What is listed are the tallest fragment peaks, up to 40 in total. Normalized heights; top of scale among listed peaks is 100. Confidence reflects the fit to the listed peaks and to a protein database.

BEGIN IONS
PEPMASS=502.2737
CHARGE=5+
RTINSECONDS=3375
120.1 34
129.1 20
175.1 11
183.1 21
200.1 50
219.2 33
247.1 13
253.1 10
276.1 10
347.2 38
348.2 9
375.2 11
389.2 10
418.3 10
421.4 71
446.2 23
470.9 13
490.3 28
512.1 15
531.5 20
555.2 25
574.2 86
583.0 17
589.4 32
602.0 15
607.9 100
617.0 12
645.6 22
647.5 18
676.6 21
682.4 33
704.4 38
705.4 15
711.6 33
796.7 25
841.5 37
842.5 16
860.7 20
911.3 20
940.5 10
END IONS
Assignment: AQFVQITGAGLKESHVHDVTITR [99%]
Modified residues: none
Molecular formula: C110H179N33O34
Mass error: +1.2 ppm
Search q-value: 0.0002
From protein: Inosine-5'-monophosphate dehydrogenase (guaB, A0A147J8P3)
Residues: 455-477
Observed mass: 2506.332 Da
Fragment assignments: imm(F) 120.1 | y1 175.1 | b2-NH3 183.1 | b2 200.1 | y2 276.1 | b3 347.2 | y3 389.2 | a4 418.3 | y7 2+ 421.4 | b4 446.2 | y8 2+ 470.9 | y4 490.3 | y14 3+ 531.5 | y15 3+ 555.2 | y16 3+ or b5 574.2 | y10 2+ 583.0 | y5 589.4 | b12 2+ 607.9 | y18 3+ 645.6 | y11 2+ 647.5 | y6 704.4 | y6 isotope 705.4 | y12 2+ 711.6 | y14 2+ 796.7 | y7 841.5 | y7 isotope 842.5 | y16 2+ 860.7 | y17 2+ 911.3 | y8 940.5

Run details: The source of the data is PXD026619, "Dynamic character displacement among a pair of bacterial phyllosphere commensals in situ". The study's record names Rhizobium sp. Leaf68 and Sphingomonas sp. Leaf257. Digestion protease: trypsin. The peptide ions were fragmented by HCD; the mass spectrometer was Orbitrap Fusion. Fragment tolerance: 0.5 m/z.